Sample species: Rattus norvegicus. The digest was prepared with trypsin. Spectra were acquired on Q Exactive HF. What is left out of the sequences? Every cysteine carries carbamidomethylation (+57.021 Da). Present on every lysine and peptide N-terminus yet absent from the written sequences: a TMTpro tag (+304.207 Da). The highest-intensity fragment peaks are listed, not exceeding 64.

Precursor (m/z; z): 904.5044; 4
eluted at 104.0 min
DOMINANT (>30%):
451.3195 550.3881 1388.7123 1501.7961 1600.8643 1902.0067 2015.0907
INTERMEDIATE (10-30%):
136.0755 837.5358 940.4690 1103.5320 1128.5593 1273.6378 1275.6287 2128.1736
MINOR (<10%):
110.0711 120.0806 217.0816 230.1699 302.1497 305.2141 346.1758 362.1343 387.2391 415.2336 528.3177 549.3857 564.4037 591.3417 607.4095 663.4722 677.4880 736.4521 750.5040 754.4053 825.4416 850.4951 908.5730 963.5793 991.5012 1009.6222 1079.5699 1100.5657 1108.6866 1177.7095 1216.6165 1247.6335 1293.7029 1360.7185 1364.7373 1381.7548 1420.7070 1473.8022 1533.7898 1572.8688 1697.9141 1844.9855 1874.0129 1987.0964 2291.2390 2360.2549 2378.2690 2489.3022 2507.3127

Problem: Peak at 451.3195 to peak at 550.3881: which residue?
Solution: A gap of 99.0686 fits valine (V), residue mass 99.0684.

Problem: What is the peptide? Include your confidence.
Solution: VNSEQEHFLIVPFGLLYSEVTASSLVK
Reliability: 0.99
Other contenders: none close

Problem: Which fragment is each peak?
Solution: {"451.3195": "y1", "550.3881": "y2", "663.4722": "y3", "750.5040": "y4", "837.5358": "y5", "908.5730": "y6", "1009.6222": "y7", "1108.6866": "y8", "991.5012": "b6", "1128.5593": "b7", "1275.6287": "b8", "1388.7123": "b9", "1501.7961": "b10", "1600.8643": "b11", "1697.9141": "b12", "1844.9855": "b13", "1902.0067": "b14", "2015.0907": "b15", "2128.1736": "b16", "2291.2390": "b17", "2378.2690": "b18", "2507.3127": "b19", "2360.2549": "b18-H2O", "2489.3022": "b19-H2O", "1100.5657": "a7", "1247.6335": "a8", "1360.7185": "a9", "1473.8022": "a10", "1572.8688": "a11", "1874.0129": "a14", "1987.0964": "a15", "217.0816": "int. SE", "302.1497": "int. PFG", "415.2336": "int. PFGL", "528.3177": "int. PFGLL", "110.0711": "imm(H)", "120.0806": "imm(F)", "136.0755": "imm(Y)", "305.2141": "cleaved tag"}

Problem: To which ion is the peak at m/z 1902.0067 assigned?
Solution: The signal at m/z 1902.0067 corresponds to b14, namely the first 14 residues (VNSEQEHFLIVPFG), charge 1+.

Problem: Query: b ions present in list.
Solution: b6, b7, b8, b9, b10, b11, b12, b13, b14, b15, b16, b17, b18 and b19.

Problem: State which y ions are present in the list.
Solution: y1, y2, y3, y4, y5, y6, y7 and y8.

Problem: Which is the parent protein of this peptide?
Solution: Alpha-adducin (Add1, Q63028), residues 173 to 199.